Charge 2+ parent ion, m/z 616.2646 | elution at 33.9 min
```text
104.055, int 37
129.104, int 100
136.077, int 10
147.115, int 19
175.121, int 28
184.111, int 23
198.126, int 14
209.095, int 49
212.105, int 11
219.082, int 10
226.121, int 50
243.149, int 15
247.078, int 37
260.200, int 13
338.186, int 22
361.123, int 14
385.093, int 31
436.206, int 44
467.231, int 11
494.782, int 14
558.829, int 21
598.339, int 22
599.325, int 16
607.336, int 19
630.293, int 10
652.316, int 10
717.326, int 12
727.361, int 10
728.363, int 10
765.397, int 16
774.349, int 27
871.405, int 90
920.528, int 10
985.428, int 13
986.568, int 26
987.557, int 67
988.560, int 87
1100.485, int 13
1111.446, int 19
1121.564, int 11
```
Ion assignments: 871.405 y7, 436.206 y7^2, 247.078 b2, 104.055 imm(M), 175.121 y1, 774.349 y6, 338.186 y2, 361.123 b3, 1100.485 y9, 717.326 y5, 467.231 y3, 136.077 imm(Y), 219.082 a2, 630.293 y4
Proposed sequence: MDNPGSYEYR
Estimated probability: 99%
PTMs: none; Monoisotopic mass: 1230.4975 Da; Error: +13.9 ppm; Share of listed intensity explained: 34%; Cleavages seen: 9 of 9; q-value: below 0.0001; Protein match: Replicative DNA helicase (dnaB, A0A9Q3SW15); Location: 1-10; Protein's organism: Leuconostoc gasicomitatum; Order not shown by the fragments: none

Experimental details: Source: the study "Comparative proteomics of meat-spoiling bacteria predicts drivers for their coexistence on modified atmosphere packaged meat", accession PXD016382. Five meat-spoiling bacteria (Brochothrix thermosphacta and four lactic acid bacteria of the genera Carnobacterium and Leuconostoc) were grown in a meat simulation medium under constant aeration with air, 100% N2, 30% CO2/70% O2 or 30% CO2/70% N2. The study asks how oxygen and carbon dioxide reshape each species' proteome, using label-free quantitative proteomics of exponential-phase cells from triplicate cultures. Conditions of this sample: material: bacterial cells; medium: meat simulation medium; time: exponential growth phase. The sample was digested using trypsin. Instrument = Q Exactive HF-X; fragmentation = HCD.